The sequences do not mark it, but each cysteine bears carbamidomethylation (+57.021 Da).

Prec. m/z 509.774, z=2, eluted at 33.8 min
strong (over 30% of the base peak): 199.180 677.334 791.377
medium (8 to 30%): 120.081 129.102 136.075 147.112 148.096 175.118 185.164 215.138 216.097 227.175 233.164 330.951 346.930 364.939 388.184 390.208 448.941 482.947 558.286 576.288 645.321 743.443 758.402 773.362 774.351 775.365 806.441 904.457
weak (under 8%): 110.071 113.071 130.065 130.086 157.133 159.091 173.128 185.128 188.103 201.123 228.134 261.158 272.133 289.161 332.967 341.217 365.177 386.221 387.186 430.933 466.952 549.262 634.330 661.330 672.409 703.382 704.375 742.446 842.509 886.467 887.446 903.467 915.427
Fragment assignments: 159.091 is imm W, 175.118 is y1, 188.103 is int NT-CO, 199.180 is a2, 216.097 is int NT, 227.175 is b2, 228.134 is int LN, 272.133 is y2-NH3, 289.161 is y2, 341.217 is b3, 387.186 is y6-H2O++, 390.208 is y3, 576.288 is y4, 677.334 is y5, 773.362 is y6-H2O, 774.351 is y6-NH3, 791.377 is y6, 904.457 is y7
Peptide candidates: {"LLNTWTNR at M+1": 0.90}
PTMs: none; Calculated monoisotopic mass: 1016.5403 Da; Share of listed intensity explained: 52%; Backbone bonds with an ion: 7 of 7; Source protein: DNA-dependent protein kinase catalytic subunit (PRKDC, P78527); Protein positions: 3160-3167; Order taken from the database: none

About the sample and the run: Species: Homo sapiens. Digestion: trypsin. For these spectra the fragmentation method was HCD.